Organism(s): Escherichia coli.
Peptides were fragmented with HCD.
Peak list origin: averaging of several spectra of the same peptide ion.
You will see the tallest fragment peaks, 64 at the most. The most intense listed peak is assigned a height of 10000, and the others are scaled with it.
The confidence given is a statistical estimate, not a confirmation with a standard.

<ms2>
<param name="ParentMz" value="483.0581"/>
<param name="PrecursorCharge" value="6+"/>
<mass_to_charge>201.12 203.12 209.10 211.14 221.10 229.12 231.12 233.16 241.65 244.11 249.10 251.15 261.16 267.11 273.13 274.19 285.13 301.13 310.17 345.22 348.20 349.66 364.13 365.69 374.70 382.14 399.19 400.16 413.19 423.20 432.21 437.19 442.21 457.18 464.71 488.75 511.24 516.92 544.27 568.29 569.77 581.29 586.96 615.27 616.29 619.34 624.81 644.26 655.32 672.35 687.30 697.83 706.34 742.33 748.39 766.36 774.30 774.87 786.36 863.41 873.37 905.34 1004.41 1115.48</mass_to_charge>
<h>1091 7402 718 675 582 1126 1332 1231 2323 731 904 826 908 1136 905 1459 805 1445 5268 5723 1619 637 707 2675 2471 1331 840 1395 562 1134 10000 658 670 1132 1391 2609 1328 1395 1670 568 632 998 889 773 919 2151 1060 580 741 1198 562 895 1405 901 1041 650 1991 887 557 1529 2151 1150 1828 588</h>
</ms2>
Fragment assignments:
mz,ion
274.19,y(2)
345.22,y(3)
241.65,y(4)^2
619.34,y(5)
310.17,y(5)^2
748.39,y(6)
374.70,y(6)^2
863.41,y(7)
432.21,y(7)^2
488.75,y(8)^2
624.81,y(11)^2
706.34,y(12)^2
774.87,y(13)^2
516.92,y(13)^3
586.96,y(15)^3
231.12,b(2)
687.30,b(6)
873.37,b(7)
437.19,b(7)^2
1004.41,b(8)
365.69,y(6)-H2O^2
544.27,y(9)-NH3^2
616.29,y(11)-NH3^2
697.83,y(12)-NH3^2
766.36,y(13)-NH3^2
203.12,a(2)
201.12,int ID-CO
209.10,int HA
211.14,int PL
229.12,int ID
244.11,int GW
249.10,int EH-H2O
251.15,int LH
267.11,int EH
273.13,int HY-CO
285.13,int FH
301.13,int HY
348.20,int PLH
364.13,int DEH-H2O
382.14,int DEH
400.16,int DFH
457.18,int DFHG
568.29,int PLHYG
655.32,int PLHYGS
Likeliest peptide: MVDFHGWMMPLHYGSQIDEHHAVR
Estimated confidence: 99%
PTMs: none
Elemental formula: C129H185N37O34S3
Theoretical neutral mass: 2892.3047 Da
Matched intensity: 81%
Bonds covered: 15 of 23
Organism: Escherichia coli